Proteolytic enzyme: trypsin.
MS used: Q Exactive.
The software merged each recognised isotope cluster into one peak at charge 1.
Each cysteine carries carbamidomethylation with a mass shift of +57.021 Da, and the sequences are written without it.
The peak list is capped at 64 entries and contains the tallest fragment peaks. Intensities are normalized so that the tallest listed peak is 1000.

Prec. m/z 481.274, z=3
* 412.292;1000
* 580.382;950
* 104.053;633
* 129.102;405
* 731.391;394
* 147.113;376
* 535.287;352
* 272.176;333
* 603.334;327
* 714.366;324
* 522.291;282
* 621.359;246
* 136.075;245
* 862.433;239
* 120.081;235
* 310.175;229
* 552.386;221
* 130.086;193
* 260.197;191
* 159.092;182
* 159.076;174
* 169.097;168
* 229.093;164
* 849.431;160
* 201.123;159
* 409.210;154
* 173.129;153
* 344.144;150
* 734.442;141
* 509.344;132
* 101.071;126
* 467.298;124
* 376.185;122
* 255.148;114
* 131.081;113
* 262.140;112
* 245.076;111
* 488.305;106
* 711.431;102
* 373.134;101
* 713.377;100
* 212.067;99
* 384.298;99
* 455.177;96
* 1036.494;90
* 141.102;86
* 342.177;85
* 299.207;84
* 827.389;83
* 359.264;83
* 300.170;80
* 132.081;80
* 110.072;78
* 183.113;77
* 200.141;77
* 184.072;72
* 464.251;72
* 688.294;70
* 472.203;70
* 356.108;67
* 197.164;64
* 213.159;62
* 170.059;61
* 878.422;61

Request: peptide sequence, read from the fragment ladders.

Precursor m/z 481.274, charge 3+, neutral mass 1440.800 Da.

y ladder (C-terminus first), start = water + proton (19.018):
y1 147.113: +128.095 = K
y2 260.197: +113.084 = L/I
y3 359.264: +99.067 = V
y4 488.305: +129.041 = E
y5 603.334: +115.029 = D
y6 731.391: +128.057 = Q
y7 862.433: +131.042 = M
Step from the final y ion to the whole peptide (MH+): 579.37 = residues left unassigned

From a start of one proton (1.007), the b ions read from the N-terminal end:
b(n) 299.207: +298.200 = residues left unassigned
b(n) 412.292: +113.085 = L/I
b(n) 509.344: +97.052 = P
b(n) 580.382: +71.038 = A

Putting the steps together: [298.200 Da]LPAMQDEVLK. This is not a full sequence. Read L as L or I.

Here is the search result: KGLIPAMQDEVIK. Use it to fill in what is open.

The gap of 298.200 is KGL, calculated 298.200.
Its calculated mass is 1440.801 Da, and the precursor gives 1440.800.

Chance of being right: 0.99
Marked peaks:
ion	m/z
b4	412.292
b6	580.382
Imm-M	104.053
y1-H2O	129.102
y6	731.391
y1	147.113
y5	603.334
y6-NH3	714.366
y7	862.433
a6	552.386
y1-NH3	130.086
y2	260.197
b2-NH3	169.097
DEV internal	344.144
b5	509.344
Imm-Q	101.071
DE internal	245.076
y4	488.305
QDE internal	373.134
y6-H2O	713.377
a4	384.298
b3-H2O++	141.102
b3	299.207
y3	359.264
QDEV internal	472.203
VI internal	213.159